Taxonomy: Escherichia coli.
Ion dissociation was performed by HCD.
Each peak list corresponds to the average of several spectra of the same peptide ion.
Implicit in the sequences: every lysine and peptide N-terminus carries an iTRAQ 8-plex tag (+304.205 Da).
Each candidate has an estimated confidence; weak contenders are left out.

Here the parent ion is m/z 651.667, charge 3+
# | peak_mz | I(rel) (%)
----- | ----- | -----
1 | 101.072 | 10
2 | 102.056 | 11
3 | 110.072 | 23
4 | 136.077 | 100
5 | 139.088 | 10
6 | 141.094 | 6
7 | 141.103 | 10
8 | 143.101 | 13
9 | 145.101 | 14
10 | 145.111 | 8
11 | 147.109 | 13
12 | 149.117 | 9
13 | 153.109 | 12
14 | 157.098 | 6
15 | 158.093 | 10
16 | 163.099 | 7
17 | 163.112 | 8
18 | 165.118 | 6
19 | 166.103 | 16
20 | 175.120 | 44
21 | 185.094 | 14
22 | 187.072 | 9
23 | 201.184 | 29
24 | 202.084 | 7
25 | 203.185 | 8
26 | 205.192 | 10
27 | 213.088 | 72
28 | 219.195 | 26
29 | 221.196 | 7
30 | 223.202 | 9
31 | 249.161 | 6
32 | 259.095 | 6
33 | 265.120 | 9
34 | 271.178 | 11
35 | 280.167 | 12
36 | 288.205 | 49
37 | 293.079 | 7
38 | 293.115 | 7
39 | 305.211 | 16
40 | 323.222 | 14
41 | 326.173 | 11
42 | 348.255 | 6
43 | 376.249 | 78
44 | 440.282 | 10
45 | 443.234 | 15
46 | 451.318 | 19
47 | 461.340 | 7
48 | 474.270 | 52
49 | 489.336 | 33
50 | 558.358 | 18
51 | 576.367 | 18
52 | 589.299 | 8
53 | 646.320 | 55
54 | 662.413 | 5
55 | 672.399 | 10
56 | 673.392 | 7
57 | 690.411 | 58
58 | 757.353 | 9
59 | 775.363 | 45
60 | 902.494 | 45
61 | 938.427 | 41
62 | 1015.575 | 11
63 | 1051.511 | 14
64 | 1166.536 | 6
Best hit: ALSNPDLYEGDGELR, probability 0.99
Monoisotopic mass: 1951.9794 Da; From protein: Chaperone protein HtpG (htpG, P0A6Z3); Location: 50-64; Organism: Escherichia coli; Residues whose order the peaks leave open: G12-E13
Marked peaks:
immonium E	102.056
immonium Y	136.077
y1-NH3	158.093
y1	175.120
PD-CO internal	185.094
EG internal	187.072
SN internal	202.084
PD internal	213.088
YE-CO internal	265.120
y2-NH3	271.178
y2	288.205
YE internal	293.115
tag ion	305.211
PDL internal	326.173
a1	348.255
b1	376.249
a2	461.340
y4	474.270
b2	489.336
b3-H2O	558.358
b3	576.367
y5	589.299
y6	646.320
a4	662.413
b4-H2O	672.399
b4-NH3	673.392
b4	690.411
y7-H2O	757.353
y7	775.363
b6	902.494
y8	938.427
b7	1015.575
y9	1051.511
y10	1166.536